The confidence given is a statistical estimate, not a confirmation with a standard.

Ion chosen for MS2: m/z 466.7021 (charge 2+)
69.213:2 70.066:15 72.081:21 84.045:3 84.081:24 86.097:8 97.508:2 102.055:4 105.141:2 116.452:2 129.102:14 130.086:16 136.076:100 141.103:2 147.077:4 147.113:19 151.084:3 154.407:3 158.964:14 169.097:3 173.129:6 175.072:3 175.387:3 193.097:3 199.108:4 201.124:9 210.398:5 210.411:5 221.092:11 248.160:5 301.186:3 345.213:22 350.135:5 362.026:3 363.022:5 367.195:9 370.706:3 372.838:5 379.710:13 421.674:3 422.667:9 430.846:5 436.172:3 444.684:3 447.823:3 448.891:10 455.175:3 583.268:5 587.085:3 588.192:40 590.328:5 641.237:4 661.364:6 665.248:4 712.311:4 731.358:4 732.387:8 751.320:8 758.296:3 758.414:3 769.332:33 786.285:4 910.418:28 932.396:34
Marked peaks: 147.113 y1 +K, 248.160 y2 +T, 345.213 y3 +P, 583.268 y5 +TD(na), 712.311 y6 +E, 769.332 y7 +G, 221.092 b2 +YG, 350.135 b3 +E, 588.192 b5 +TD(na), 786.285 b7 +PT, 129.102 y1-H2O, 130.086 y1-NH3, 751.320 y7-H2O, 193.097 a2, 758.296 a7, 932.396 precursor, 199.108 internal PT, 70.066 P immonium, 84.045 E-H2O immonium, 84.081 K-NH3 immonium, 102.055 E immonium, 136.076 Y immonium
Possible identities:
1) YGETDPTK plus a sodium ion in place of a proton (+21.982 Da), site not determined: 90%
From protein: A-type ATP synthase subunit I (atpI, A0A060HN12); Residues: 363-370; Neutral mass: 931.390 Da

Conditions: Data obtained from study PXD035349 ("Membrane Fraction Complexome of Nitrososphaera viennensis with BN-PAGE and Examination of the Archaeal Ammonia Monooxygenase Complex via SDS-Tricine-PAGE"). Sample: Nitrososphaera viennensis EN76. Recorded for this sample: strain: EN76; material: membrane fraction; medium: freshwater medium with ammonium chloride and pyruvate; setting: continuous bioreactor culture; extract: n-dodecyl-beta-D-maltoside solubilised membrane proteins, gel bands. Digestion protease: trypsin. Instrument used: Q Exactive HF. Multiply charged fragments may be listed at their singly charged m/z, since the data were charge-deconvoluted.